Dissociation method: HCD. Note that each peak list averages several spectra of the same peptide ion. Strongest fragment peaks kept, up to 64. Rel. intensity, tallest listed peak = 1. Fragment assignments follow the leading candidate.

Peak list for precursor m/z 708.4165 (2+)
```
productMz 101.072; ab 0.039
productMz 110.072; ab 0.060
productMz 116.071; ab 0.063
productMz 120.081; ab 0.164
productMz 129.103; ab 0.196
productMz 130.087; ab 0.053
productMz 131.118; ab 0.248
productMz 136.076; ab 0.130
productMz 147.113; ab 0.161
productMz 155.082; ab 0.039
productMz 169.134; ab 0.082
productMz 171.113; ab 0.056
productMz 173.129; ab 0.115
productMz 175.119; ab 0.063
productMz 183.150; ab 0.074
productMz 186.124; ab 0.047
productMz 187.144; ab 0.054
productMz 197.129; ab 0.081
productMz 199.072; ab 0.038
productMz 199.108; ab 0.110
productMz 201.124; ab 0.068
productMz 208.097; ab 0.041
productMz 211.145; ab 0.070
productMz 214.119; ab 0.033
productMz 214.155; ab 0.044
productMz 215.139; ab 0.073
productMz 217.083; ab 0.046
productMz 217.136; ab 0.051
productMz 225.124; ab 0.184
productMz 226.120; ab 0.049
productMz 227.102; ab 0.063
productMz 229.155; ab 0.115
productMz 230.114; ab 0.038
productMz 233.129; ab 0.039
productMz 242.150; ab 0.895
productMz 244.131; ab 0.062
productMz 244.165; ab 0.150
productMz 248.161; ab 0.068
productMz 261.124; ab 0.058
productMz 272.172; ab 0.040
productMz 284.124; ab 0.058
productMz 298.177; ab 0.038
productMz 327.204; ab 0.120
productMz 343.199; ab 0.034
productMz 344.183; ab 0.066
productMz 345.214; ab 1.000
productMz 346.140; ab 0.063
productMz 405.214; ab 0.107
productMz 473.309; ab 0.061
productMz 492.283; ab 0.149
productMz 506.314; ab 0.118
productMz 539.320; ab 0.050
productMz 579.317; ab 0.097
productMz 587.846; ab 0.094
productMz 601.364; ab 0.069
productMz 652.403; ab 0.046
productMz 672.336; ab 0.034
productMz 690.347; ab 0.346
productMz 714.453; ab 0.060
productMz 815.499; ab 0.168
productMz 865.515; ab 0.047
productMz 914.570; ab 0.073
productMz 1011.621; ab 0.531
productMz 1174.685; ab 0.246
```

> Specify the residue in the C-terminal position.
K, that is, lysine.

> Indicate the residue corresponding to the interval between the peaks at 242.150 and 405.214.
The difference is 163.064, which corresponds to tyrosine (Y), residue mass 163.063.

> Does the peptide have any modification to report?
Nope.

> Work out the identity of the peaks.
m/z 101.072: immonium Q
m/z 129.103: y1-18
m/z 130.087: y1-17
m/z 136.076: immonium Y
m/z 147.113: y1
m/z 169.134: internal PV-28
m/z 173.129: internal VT-28
m/z 186.124: internal NV-28
m/z 187.144: internal TL-28
m/z 197.129: internal PV
m/z 201.124: internal VT
m/z 214.119: internal NV
m/z 214.155: a2
m/z 215.139: internal TL
m/z 225.124: b2-17
m/z 229.155: y2-17
m/z 233.129: internal YP-28
m/z 242.150: b2
m/z 261.124: internal YP
m/z 298.177: internal PVT
m/z 327.204: internal LNV
m/z 343.199: y3-17
m/z 405.214: b3
m/z 473.309: y4
m/z 506.314: y9^2
m/z 539.320: internal PVTLQ
m/z 587.846: y10^2
m/z 601.364: y5
m/z 652.403: internal PVTLQL
m/z 714.453: y6
m/z 815.499: y7
m/z 914.570: y8
m/z 1011.621: y9
m/z 1174.685: y10

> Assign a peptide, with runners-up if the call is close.
LQYPVTLQLNVK - 0.99

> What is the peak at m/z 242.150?
Identity of m/z 242.150: b2 - the first 2 residues (LQ), charge 1+.

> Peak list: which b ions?
b2 and b3.